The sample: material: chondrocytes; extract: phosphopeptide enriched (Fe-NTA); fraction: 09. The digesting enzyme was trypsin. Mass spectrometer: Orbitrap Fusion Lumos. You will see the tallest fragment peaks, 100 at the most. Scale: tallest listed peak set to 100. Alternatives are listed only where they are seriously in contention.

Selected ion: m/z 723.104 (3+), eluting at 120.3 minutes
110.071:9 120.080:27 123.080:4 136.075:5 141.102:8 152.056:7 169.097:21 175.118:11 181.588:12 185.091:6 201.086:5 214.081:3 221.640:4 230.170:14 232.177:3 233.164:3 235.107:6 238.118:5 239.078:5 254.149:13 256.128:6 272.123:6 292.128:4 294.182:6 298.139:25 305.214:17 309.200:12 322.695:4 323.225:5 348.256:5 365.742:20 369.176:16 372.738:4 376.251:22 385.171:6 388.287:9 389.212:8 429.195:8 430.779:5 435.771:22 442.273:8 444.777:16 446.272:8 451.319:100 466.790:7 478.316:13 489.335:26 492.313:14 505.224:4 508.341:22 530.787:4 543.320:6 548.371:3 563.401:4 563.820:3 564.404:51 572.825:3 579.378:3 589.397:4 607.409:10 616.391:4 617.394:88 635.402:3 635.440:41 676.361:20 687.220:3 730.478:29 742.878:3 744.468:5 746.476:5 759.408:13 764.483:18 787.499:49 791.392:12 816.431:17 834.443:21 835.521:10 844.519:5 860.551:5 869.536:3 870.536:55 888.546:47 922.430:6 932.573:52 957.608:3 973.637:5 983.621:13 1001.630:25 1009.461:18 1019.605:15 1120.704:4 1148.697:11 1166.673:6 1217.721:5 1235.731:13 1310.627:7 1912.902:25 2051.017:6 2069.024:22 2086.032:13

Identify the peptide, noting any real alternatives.
[+304.2071]-ALQLGTLFSPAEALK[+304.2071] (confident)

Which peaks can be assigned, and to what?
immonium F 120.080
PA-CO internal 141.102
PA internal 169.097
SP internal 185.091
AE internal 201.086
FS internal 235.107
SPA-H2O internal 238.118
SPA internal 256.128
AEA internal 272.123
PAE internal 298.139
cleaved tag 305.214
a1 348.256
PAEA internal 369.176
b1 376.251
SPAE internal 385.171
y1 451.319
y6++ 466.790
b2 489.335
y2 564.404
a3 589.397
b3 617.394
y3 635.440
b4 730.478
y4-H2O 746.476
y4 764.483
b5 787.499
y5 835.521
a6 860.551
b6-H2O 870.536
b6 888.546
y6 932.573
a7 973.637
b7-H2O 983.621
b7 1001.630
y7 1019.605
a8 1120.704
b8 1148.697
y8 1166.673
b9-H2O 1217.721
b9 1235.731

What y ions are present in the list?
y1, y2, y3, y4, y5, y6, y7 and y8.

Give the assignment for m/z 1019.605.
That's y7 at m/z 1019.605, in other words the last 7 residues (SPAEALK), charge 1+.

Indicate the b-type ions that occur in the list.
b1, b2, b3, b4, b5, b6, b7, b8 and b9.